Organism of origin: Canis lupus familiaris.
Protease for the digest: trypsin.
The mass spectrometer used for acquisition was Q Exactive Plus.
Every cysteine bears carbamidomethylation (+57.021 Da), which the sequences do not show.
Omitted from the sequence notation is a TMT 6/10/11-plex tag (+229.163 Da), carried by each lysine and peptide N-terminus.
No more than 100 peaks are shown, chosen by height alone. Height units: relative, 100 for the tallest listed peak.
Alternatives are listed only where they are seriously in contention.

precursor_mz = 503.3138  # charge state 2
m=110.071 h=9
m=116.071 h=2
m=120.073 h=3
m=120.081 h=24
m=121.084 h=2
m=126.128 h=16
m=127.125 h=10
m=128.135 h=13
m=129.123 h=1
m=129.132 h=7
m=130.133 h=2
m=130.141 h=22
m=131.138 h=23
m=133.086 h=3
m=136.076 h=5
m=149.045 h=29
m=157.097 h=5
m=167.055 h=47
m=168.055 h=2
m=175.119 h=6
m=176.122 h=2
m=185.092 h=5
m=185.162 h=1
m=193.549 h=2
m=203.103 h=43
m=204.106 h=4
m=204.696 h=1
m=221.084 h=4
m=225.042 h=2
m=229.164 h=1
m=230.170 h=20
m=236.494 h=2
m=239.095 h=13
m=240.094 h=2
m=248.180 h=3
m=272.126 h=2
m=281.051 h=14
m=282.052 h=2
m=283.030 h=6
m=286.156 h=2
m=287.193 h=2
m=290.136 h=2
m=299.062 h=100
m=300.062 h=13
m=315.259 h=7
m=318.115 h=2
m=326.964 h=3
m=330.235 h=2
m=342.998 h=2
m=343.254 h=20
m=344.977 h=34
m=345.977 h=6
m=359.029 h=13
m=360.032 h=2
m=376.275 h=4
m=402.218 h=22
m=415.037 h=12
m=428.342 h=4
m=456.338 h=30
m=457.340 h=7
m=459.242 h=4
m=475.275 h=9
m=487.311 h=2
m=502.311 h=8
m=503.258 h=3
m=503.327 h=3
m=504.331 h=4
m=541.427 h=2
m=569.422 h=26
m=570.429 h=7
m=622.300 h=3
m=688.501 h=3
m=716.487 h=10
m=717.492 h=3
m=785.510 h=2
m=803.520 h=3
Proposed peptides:
- LLLFSPS (confidence 0.95)
Molecular formula: C46[13C]4H81N8[15N]O12 | Precursor error: +2.1 ppm | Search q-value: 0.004
Marked peaks: y2 at 203.103 | y3 at 290.136 | b1 at 343.254 | b2 at 456.338 | b3 at 569.422 | b4 at 716.487 | b5 at 803.520 | y2-H2O at 185.092 | y3-H2O at 272.126 | b5-H2O at 785.510 | a1 at 315.259 | a2 at 428.342 | a3 at 541.427 | immonium F at 120.081 | cleaved tag at 230.170 | reporter ion at 126.128 | reporter ion at 127.125 | reporter ion at 128.135 | reporter ion at 129.132 | reporter ion at 130.133 | reporter ion at 130.141 | reporter ion at 131.138 | immonium F isotope at 121.084 | y2 isotope at 204.106 | b2 isotope at 457.340 | b3 isotope at 570.429 | b4 isotope at 717.492